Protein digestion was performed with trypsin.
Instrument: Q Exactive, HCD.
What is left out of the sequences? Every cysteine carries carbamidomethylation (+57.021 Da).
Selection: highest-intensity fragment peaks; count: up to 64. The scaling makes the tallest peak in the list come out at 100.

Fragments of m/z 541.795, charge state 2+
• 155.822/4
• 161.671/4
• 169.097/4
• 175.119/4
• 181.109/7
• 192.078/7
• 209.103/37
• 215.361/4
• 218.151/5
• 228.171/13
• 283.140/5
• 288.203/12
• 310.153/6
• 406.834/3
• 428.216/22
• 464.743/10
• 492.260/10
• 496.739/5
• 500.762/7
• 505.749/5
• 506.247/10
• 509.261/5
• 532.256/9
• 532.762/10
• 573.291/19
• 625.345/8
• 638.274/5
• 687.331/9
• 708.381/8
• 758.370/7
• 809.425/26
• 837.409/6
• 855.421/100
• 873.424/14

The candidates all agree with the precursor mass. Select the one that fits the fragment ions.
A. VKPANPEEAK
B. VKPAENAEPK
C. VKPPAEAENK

A = VKPANPEEAK.

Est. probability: 99%
Fragment assignments: y2 (218.151), y5 (573.291), y6 (687.331), y7 (758.370), y8 (855.421), y8²⁺ (428.216), y9²⁺ (492.260), b2 (228.171), y8-H2O (837.409), internal PA (169.097), internal PAN (283.140)